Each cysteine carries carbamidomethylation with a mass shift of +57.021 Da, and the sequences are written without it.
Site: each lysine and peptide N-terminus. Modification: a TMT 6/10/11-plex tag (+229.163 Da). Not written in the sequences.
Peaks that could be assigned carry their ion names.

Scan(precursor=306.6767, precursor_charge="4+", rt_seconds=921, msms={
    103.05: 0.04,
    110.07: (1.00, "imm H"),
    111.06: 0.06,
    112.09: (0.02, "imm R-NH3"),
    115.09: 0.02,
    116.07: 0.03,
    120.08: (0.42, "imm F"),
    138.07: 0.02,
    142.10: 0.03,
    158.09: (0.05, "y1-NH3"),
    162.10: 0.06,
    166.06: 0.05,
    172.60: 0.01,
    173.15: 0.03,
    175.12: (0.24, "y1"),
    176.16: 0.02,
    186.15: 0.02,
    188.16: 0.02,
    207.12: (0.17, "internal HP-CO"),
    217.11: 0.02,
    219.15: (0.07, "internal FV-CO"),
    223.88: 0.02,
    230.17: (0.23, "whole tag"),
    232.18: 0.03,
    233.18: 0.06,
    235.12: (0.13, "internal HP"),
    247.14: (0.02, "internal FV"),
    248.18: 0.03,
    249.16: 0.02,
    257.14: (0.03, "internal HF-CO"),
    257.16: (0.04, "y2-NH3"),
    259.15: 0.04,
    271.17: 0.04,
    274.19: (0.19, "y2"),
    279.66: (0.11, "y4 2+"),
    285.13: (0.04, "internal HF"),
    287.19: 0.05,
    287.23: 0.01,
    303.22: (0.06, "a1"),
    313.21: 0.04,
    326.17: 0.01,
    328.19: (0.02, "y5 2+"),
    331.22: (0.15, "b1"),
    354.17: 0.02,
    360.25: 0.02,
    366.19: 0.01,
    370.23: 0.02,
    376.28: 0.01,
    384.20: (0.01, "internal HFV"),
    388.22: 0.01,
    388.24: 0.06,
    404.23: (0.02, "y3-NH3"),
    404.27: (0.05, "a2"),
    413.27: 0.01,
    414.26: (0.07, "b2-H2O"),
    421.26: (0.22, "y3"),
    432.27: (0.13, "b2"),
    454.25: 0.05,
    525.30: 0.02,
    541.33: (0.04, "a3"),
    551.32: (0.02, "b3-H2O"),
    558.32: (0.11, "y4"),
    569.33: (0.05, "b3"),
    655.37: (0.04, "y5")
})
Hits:
* TTHPHFVR (0.99)
Elemental formula: C53[13C]4H87N16[15N]O13
Backbone bonds with an ion: 7 of 7
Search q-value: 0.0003
Precursor neutral mass: 1222.678 Da
Stretches of unproven order: none

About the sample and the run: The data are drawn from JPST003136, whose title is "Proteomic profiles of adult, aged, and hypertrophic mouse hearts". The sample was sourced from Mus musculus. Conditions of this sample: strain: C57BL/6J; material: heart left ventricle. The sample was digested using trypsin. MS2 spectra: HCD, acquired on Q Exactive.